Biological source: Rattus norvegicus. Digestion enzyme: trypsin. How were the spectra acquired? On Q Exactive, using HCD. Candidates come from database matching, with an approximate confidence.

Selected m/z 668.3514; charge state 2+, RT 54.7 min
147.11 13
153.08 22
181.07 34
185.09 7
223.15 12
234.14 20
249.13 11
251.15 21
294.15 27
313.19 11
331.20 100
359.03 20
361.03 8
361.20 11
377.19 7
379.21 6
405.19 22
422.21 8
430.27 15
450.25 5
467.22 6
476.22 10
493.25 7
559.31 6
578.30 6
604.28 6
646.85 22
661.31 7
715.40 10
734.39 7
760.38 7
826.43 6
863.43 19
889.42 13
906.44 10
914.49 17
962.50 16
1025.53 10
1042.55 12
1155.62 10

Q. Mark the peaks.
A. 147.11 is y_1 +K | 234.14 is y_2 +S | 331.20 is y_3 +P | 430.27 is y_4 +V | 559.31 is y_5 +E | 715.40 is y_7 +GV | 914.49 is y_9 +AQ | 1042.55 is y_10 +Q | 1155.62 is y_11 +L | 181.07 is b_1 +(+43.01)-H | 294.15 is b_2 +L | 422.21 is b_3 +Q | 493.25 is b_4 +A | 906.44 is b_8 | 313.19 is y_3-18 | 826.43 is y_8-17 | 1025.53 is y_10-17 | 405.19 is b_3-17 | 476.22 is b_4-17 | 604.28 is b_5-17 | 661.31 is b_6-17 | 889.42 is b_8-17 | 153.08 is a_1 | 185.09 is internal PS

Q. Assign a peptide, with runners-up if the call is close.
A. (+43.01)-HLQAQGVEVPSK
Assignment confidence: 0.90